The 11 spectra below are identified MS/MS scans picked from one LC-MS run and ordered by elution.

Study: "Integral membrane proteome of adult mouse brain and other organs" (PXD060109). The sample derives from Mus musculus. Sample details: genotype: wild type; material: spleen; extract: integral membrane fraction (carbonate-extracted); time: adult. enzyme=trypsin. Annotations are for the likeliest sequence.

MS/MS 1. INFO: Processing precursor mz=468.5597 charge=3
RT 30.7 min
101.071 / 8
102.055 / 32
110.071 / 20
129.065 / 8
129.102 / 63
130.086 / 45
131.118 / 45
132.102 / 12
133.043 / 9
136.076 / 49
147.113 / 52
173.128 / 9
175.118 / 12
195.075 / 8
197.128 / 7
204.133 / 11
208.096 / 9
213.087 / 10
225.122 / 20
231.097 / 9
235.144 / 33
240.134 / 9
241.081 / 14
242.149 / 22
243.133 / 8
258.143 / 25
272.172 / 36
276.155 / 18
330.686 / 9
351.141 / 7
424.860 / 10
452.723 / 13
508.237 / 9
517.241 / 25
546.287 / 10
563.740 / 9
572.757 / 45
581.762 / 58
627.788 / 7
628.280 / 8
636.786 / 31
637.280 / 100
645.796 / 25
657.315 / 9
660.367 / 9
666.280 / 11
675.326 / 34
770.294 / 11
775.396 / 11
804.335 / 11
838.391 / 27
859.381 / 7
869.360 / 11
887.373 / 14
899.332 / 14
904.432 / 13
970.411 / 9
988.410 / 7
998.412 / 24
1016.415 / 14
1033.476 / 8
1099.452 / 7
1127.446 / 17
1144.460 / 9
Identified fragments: 147.113 (y1+ +K) | 276.155 (y2+ +E) | 660.367 (y5+ +REV) | 330.686 (y5++) | 775.396 (y6+ +D) | 904.432 (y7+ +E) | 452.723 (y7++) | 1033.476 (y8+ +E) | 517.241 (y8++) | 581.762 (y9++ +E) | 645.796 (y10++ +Q) | 242.149 (b2+ +LQ) | 129.102 (y1-H2O+) | 130.086 (y1-NH3+) | 258.143 (y2-H2O+) | 508.237 (y8-H2O++) | 572.757 (y9-H2O++) | 636.786 (y10-H2O++) | 637.280 (y10-NH3++) | 225.122 (b2-NH3+) | 101.071 (Imm-Q) | 102.055 (Imm-E)
Putative IDs:
* LQEEEDREVEK, very strong
Modified residues: none; Measured neutral mass: 1402.657 Da

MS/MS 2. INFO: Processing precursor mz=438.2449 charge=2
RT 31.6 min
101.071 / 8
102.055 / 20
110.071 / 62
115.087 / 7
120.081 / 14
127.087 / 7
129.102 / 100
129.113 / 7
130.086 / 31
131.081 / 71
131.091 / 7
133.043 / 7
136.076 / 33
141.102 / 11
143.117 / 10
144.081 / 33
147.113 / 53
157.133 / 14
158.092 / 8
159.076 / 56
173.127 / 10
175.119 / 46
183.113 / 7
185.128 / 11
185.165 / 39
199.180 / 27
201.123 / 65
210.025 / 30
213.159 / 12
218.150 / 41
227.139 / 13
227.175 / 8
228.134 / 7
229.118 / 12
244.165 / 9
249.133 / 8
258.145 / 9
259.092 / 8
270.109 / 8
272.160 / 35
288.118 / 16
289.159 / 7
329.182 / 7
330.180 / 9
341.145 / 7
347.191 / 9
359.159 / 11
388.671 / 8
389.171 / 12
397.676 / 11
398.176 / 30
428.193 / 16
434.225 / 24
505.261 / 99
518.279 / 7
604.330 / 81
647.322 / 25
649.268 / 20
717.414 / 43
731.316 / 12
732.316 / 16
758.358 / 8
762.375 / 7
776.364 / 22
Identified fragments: 147.113 (y1+ +K) | 218.150 (y2+ +A) | 347.191 (y3+ +E) | 434.225 (y4+ +S) | 505.261 (y5+ +A) | 604.330 (y6+ +V) | 717.414 (y7+ +L) | 159.076 (b2+ +SA) | 272.160 (b3+ +L) | 129.102 (y1-H2O+) | 130.086 (y1-NH3+) | 201.123 (y2-NH3+) | 329.182 (y3-H2O+) | 131.081 (a2+) | 244.165 (a3+) | 157.133 (int. AL-CO) | 185.128 (int. AL) | 185.165 (int. LV-CO) | 213.159 (int. LV) | 258.145 (int. VAS) | 270.109 (int. ASE-H2O) | 288.118 (int. ASE) | 102.055 (Imm-E) | 131.091 (y1-NH3+ iso1)
Putative IDs:
* SALVASEAK, very strong
Modified residues: none; Measured neutral mass: 874.475 Da

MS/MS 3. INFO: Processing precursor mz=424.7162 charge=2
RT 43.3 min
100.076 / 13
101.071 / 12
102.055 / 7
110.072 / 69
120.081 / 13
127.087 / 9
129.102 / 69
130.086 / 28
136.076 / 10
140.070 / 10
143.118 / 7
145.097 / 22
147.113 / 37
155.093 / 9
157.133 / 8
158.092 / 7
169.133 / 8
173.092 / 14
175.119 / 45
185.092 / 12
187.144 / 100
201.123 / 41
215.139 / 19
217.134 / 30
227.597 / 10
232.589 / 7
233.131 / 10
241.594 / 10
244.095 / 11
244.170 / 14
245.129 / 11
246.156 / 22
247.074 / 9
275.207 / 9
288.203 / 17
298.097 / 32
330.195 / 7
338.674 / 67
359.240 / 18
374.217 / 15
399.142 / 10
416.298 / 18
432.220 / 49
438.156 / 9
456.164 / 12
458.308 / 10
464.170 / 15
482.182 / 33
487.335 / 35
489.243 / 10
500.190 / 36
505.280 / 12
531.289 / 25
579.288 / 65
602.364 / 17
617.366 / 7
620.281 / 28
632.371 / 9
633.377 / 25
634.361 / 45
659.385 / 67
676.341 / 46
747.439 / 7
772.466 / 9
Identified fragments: 175.119 (y1+ +R) | 246.156 (y2+ +A) | 432.220 (y4+ +GE) | 579.288 (y5+ +F) | 676.341 (y6+ +P) | 338.674 (y6++) | 173.092 (b2+ +AT) | 158.092 (y1-NH3+) | 145.097 (a2+) | 102.055 (Imm-E) | 120.081 (Imm-F)
Putative IDs:
* ATPFGEAR, very strong
Modified residues: none; Measured neutral mass: 847.418 Da
Looks chimeric with: HC[Carbamidomethyl]TTLGDALRK (3+), giving 147.113 (y1+) | 298.097 (b2+) | 399.142 (b3+) | 416.298 (y3+) | 487.335 (y4+) | 500.190 (b4+) | 602.364 (y5+) | 659.385 (y6+) | 772.466 (y7+)

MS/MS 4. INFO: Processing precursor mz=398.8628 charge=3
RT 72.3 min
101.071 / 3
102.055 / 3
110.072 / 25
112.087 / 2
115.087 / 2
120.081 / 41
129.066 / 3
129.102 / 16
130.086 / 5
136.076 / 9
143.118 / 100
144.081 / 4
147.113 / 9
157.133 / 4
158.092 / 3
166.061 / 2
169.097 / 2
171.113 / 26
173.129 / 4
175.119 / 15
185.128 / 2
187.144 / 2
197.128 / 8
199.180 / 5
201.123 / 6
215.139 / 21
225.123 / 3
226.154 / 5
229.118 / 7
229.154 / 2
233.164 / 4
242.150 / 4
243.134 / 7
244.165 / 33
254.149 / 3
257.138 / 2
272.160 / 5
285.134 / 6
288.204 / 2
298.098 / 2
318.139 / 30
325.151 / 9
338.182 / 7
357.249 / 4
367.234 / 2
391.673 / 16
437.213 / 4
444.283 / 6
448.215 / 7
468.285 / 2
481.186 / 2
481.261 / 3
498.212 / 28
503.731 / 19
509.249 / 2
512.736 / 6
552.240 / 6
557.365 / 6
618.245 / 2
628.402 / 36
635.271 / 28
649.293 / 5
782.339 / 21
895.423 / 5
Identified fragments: 175.119 (y1+ +R) | 338.182 (y2+ +Y) | 498.212 (y3+ +C[Carbamidomethyl]) | 635.271 (y4+ +H) | 318.139 (y4++) | 782.339 (y5+ +F) | 391.673 (y5++) | 895.423 (y6+ +L) | 448.215 (y6++) | 512.736 (y7++ +E) | 171.113 (b2+ +AV) | 158.092 (y1-NH3+) | 481.186 (y3-NH3+) | 618.245 (y4-NH3+) | 503.731 (y7-H2O++) | 143.118 (a2+) | 272.160 (a3+) | 201.123 (int. VE-CO) | 215.139 (int. EL-CO) | 225.123 (int. EL-H2O) | 229.118 (int. VE) | 243.134 (int. EL) | 257.138 (int. FH-CO) | 285.134 (int. FH) | 298.098 (int. HC[Carbamidomethyl]) | 102.055 (Imm-E) | 110.072 (Imm-H) | 112.087 (Imm-R-NH3) | 120.081 (Imm-F) | 136.076 (Imm-Y)
Putative IDs:
* AVELFHC[Carbamidomethyl]YR, very strong
Modified residues: carbamidomethylation on C7; Measured neutral mass: 1193.567 Da

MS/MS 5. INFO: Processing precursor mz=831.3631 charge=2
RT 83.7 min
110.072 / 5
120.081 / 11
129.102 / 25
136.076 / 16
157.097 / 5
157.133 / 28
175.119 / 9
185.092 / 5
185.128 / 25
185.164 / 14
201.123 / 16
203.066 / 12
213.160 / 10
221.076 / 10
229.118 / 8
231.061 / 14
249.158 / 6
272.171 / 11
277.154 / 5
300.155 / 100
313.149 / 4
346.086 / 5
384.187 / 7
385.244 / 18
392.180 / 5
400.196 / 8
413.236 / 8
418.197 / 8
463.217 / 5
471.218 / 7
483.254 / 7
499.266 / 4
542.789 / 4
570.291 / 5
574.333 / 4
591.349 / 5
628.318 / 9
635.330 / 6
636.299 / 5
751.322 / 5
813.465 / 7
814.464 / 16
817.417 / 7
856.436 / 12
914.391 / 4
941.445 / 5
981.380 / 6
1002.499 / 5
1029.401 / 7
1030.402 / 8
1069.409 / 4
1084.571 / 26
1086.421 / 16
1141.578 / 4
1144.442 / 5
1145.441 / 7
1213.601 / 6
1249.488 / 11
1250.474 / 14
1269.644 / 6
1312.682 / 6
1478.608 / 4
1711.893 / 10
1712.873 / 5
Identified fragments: 221.076 (y2+ +DS) | 1029.401 (y9+) | 1086.421 (y10+ +G) | 1249.488 (y11+ +Y) | 185.128 (b2+ +LA) | 300.155 (b3+ +D) | 413.236 (b4+ +L) | 203.066 (y2-H2O+) | 157.133 (a2+) | 385.244 (a4+) | 346.086 (int. DDD) | 392.180 (int. DLY) | 463.217 (int. ADLY) | 120.081 (Imm-F) | 136.076 (Imm-Y) | 1030.402 (y9+ iso1)
Putative IDs:
* LADLYGSKDTFDDDS, strong
Modified residues: none; Measured neutral mass: 1660.712 Da

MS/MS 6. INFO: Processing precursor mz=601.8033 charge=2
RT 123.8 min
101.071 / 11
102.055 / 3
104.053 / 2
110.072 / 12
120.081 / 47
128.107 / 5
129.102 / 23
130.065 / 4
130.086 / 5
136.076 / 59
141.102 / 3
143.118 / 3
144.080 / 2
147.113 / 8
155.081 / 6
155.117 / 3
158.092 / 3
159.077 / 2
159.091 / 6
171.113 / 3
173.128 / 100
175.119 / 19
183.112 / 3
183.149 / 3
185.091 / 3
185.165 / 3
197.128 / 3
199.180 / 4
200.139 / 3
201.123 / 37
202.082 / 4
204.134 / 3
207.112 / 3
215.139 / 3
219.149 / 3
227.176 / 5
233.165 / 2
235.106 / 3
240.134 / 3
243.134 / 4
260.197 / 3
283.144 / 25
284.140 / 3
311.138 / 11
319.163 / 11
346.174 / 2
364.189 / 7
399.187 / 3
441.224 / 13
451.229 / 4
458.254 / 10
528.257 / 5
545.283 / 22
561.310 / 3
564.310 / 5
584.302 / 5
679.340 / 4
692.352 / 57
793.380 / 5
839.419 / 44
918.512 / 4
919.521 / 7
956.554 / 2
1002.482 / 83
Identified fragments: 175.119 (y1+ +R) | 458.254 (y3+ +PW) | 545.283 (y4+ +S) | 692.352 (y5+ +F) | 839.419 (y6+ +F) | 1002.482 (y7+ +Y) | 201.123 (b2+ +TV) | 364.189 (b3+ +Y) | 158.092 (y1-NH3+) | 441.224 (y3-NH3+) | 528.257 (y4-NH3+) | 183.112 (b2-H2O+) | 346.174 (b3-H2O+) | 173.128 (a2+) | 185.091 (int. SP) | 207.112 (int. FS-CO) | 235.106 (int. FS) | 283.144 (int. YF-CO) | 284.140 (int. PW) | 311.138 (int. YF) | 120.081 (Imm-F) | 136.076 (Imm-Y) | 159.091 (Imm-W)
Putative IDs:
* TVYFFSPWR, very strong
Modified residues: none; Measured neutral mass: 1201.592 Da

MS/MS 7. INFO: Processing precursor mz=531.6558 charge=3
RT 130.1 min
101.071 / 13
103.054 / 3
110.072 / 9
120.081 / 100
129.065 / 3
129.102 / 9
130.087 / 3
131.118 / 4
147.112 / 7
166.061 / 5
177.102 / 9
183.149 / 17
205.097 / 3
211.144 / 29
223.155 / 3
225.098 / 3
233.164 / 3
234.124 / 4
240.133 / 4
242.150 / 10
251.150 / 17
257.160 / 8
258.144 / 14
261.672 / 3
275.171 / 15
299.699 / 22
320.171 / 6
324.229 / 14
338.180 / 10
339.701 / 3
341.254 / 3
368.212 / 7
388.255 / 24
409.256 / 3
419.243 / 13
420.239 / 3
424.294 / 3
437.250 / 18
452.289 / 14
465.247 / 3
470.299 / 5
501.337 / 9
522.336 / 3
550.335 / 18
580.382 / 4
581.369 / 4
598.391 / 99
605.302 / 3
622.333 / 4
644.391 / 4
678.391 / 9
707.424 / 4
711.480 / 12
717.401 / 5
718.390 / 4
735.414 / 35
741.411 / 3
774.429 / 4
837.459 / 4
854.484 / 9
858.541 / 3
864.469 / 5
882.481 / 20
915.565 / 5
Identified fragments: 147.112 (y1+ +K) | 275.171 (y2+ +Q) | 388.255 (y3+ +L) | 501.337 (y4+ +L) | 598.391 (y5+ +P) | 299.699 (y5++) | 711.480 (y6+ +I) | 858.541 (y7+ +F) | 915.565 (y8+ +G) | 251.150 (b2+ +IH) | 338.180 (b3+ +S) | 437.250 (b4+ +V) | 550.335 (b5+ +L) | 678.391 (b6+ +Q) | 339.701 (b6++) | 735.414 (b7+ +G) | 368.212 (b7++) | 882.481 (b8+ +F) | 129.102 (y1-H2O+) | 130.087 (y1-NH3+) | 257.160 (y2-H2O+) | 258.144 (y2-NH3+) | 581.369 (y5-NH3+) | 320.171 (b3-H2O+) | 419.243 (b4-H2O+) | 717.401 (b7-H2O+) | 718.390 (b7-NH3+) | 864.469 (b8-H2O+) | 223.155 (a2+) | 409.256 (a4+) | 522.336 (a5+) | 707.424 (a7+) | 854.484 (a8+) | 177.102 (int. GF-CO) | 183.149 (int. IP-CO) | 205.097 (int. GF) | 211.144 (int. IP) | 225.098 (int. HS) | 242.150 (int. LQ) | 324.229 (int. IPL) | 452.289 (int. PLLQ) | 101.071 (Imm-Q) | 110.072 (Imm-H) | 120.081 (Imm-F)
Putative IDs:
* IHSVLQGFIPLLQK, very strong
Modified residues: none; Measured neutral mass: 1591.946 Da

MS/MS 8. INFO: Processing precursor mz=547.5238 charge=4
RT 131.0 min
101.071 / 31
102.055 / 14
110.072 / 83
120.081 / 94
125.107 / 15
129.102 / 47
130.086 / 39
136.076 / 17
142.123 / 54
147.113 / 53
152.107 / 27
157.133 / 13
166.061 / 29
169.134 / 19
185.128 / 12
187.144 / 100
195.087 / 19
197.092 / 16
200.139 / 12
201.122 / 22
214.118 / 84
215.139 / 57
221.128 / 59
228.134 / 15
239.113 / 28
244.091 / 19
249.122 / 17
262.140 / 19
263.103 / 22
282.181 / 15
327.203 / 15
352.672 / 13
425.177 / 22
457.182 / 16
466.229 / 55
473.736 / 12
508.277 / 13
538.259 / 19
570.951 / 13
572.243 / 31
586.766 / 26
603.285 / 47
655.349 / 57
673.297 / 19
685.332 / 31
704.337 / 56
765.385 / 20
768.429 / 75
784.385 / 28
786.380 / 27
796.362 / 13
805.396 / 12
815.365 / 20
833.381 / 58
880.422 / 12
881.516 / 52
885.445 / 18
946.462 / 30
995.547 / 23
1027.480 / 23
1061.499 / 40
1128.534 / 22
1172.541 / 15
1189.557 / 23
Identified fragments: 147.113 (y1+ +K) | 262.140 (y2+ +D) | 466.229 (y4+ +GF) | 603.285 (y5+ +H) | 704.337 (y6+ +T) | 352.672 (y6++) | 833.381 (y7+ +E) | 946.462 (y8+ +L) | 473.736 (y8++) | 1061.499 (y9+ +D) | 1189.557 (y10+ +Q) | 805.396 (y14++) | 570.951 (y15+++ +T) | 215.139 (b2+ +LT) | 786.380 (b7+) | 129.102 (y1-H2O+) | 130.086 (y1-NH3+) | 815.365 (y7-H2O+) | 586.766 (y10-NH3++) | 784.385 (b14-NH3++) | 187.144 (a2+) | 157.133 (int. AL-CO) | 185.128 (int. AL) | 195.087 (int. HG) | 200.139 (int. VQ-CO) | 221.128 (int. TF-CO) | 228.134 (int. VQ) | 239.113 (int. TH) | 244.091 (int. QD) | 249.122 (int. TF) | 263.103 (int. FD) | 425.177 (int. DTHA) | 457.182 (int. HGFD) | 101.071 (Imm-Q) | 102.055 (Imm-E) | 110.072 (Imm-H) | 120.081 (Imm-F)
Putative IDs:
* LTFDTHALVQDLETHGFDK, very strong
Modified residues: none; Measured neutral mass: 2186.066 Da

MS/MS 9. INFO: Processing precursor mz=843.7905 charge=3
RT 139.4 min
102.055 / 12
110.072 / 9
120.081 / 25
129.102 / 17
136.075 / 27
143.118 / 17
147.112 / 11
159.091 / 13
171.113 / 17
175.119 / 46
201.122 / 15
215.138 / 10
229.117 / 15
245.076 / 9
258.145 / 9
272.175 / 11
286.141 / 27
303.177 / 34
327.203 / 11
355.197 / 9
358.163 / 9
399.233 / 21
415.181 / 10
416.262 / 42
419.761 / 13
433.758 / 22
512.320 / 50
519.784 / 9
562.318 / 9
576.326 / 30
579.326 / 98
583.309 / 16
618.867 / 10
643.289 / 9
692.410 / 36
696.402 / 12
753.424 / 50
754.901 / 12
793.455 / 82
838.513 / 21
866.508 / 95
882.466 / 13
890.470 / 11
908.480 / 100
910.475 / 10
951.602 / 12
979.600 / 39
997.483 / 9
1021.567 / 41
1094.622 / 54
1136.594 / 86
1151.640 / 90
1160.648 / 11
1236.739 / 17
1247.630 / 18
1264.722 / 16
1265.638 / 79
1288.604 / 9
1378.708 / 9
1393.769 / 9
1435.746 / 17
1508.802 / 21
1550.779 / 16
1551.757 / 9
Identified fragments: 175.119 (y1+ +R) | 303.177 (y2+ +Q) | 416.262 (y3+ +L) | 579.326 (y4+ +Y) | 692.410 (y5+ +L) | 793.455 (y6+ +T) | 908.480 (y7+ +D) | 1021.567 (y8+ +L) | 1136.594 (y9+ +D) | 1265.638 (y10+ +E) | 1378.708 (y11+ +L) | 1435.746 (y12+ +G) | 1550.779 (y13+ +D) | 399.233 (b3+ +LRE) | 512.320 (b4+ +L) | 696.402 (b6+ +PS) | 753.424 (b7+ +G) | 866.508 (b8+ +L) | 433.758 (b8++) | 979.600 (b9+ +L) | 1094.622 (b10+ +D) | 1151.640 (b11+ +G) | 576.326 (b11++) | 1264.722 (b12+ +L) | 1393.769 (b13+ +E) | 1508.802 (b14+ +D) | 754.901 (b14++) | 890.470 (y7-H2O+) | 1247.630 (y10-H2O+) | 910.475 (b17-H2O++) | 838.513 (a8+) | 951.602 (a9+) | 143.118 (int. GL-CO) | 171.113 (int. GL) | 201.122 (int. LD-CO) | 215.138 (int. TL) | 229.117 (int. LD) | 245.076 (int. ED) | 258.145 (int. SGL) | 286.141 (int. LDG) | 355.197 (int. LPSG) | 358.163 (int. LED) | 415.181 (int. DGLE) | 583.309 (int. PSGLLD) | 102.055 (Imm-E) | 136.075 (Imm-Y)
Putative IDs:
* LRELPSGLLDGLEDLDTLYLQR, very strong
Modified residues: none; Measured neutral mass: 2528.350 Da

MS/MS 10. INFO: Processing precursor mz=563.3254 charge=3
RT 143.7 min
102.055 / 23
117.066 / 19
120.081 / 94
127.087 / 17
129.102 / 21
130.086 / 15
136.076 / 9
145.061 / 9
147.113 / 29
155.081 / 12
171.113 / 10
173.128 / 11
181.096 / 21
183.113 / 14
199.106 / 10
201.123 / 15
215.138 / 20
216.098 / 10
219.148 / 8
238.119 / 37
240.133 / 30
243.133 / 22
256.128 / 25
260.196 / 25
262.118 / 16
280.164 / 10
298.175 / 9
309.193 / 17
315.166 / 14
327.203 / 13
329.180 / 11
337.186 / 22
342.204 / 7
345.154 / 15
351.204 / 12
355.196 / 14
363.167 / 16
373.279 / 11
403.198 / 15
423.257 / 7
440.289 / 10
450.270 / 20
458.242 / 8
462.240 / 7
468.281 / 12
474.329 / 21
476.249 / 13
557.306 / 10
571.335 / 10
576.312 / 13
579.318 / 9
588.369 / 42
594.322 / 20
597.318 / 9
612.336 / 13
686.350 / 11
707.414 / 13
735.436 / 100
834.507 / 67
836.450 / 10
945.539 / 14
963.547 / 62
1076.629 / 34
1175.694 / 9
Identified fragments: 147.113 (y1+ +K) | 260.196 (y2+ +L) | 373.279 (y3+ +L) | 474.329 (y4+ +T) | 588.369 (y5+ +N) | 735.436 (y6+ +F) | 834.507 (y7+ +V) | 963.547 (y8+ +E) | 1076.629 (y9+ +L) | 1175.694 (y10+ +V) | 145.061 (b2+ +GS) | 315.166 (b4+ +IG) | 612.336 (b7+ +PTV) | 129.102 (y1-H2O+) | 130.086 (y1-NH3+) | 945.539 (y8-H2O+) | 240.133 (b3-H2O+) | 594.322 (b7-H2O+) | 707.414 (b8-H2O+) | 836.450 (b9-H2O+) | 117.066 (a2+) | 127.087 (int. GP-CO) | 155.081 (int. GP) | 171.113 (int. IG) | 173.128 (int. SI-CO) | 181.096 (int. PT-H2O) | 183.113 (int. SI-H2O) | 199.106 (int. PT) | 201.123 (int. SI) | 215.138 (int. TL) | 216.098 (int. NT) | 238.119 (int. GPT-H2O) | 243.133 (int. LE) | 256.128 (int. GPT) | 262.118 (int. FN) | 280.164 (int. PTV-H2O) | 298.175 (int. PTV) | 329.180 (int. NTL) | 342.204 (int. VLE) | 345.154 (int. FNT-H2O) | 355.196 (int. SIGP) | 363.167 (int. FNT) | 476.249 (int. FNTL) | 102.055 (Imm-E) | 120.081 (Imm-F)
Putative IDs:
* GSIGPTVLEVFNTLLK, very strong
Modified residues: none; Measured neutral mass: 1686.954 Da

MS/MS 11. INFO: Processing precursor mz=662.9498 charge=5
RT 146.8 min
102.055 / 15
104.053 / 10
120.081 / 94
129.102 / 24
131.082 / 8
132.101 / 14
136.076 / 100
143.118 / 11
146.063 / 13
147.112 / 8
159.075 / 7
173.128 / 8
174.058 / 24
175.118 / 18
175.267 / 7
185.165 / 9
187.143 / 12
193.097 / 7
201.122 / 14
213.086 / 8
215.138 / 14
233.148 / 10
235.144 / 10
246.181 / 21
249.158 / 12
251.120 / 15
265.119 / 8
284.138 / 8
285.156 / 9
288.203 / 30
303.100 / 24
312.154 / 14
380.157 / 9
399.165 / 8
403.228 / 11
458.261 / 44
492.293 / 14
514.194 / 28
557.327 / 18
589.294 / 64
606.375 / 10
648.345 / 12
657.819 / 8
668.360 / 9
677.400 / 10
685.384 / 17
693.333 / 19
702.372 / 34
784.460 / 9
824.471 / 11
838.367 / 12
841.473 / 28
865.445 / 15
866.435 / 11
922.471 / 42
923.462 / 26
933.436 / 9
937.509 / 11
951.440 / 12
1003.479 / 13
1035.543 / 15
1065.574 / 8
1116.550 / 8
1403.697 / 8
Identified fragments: 147.112 (y1+ +K) | 246.181 (y2+ +V) | 458.261 (y4+ +PD) | 557.327 (y5+ +V) | 685.384 (y6+ +Q) | 784.460 (y7+ +V) | 841.473 (y8+ +G) | 159.075 (b2+ +AS) | 1003.479 (b9+) | 1116.550 (b10+ +L) | 129.102 (y1-H2O+) | 668.360 (y6-NH3+) | 312.154 (b6-NH3++) | 657.819 (b12-H2O++) | 693.333 (b13-H2O++) | 131.082 (a2+) | 285.156 (int. GVQ) | 102.055 (Imm-E) | 120.081 (Imm-F) | 136.076 (Imm-Y)
Putative IDs:
* ASLDRPFTDLESAFYSIVGLSSLGVQVPDVK, strong
Modified residues: none; Measured neutral mass: 3309.713 Da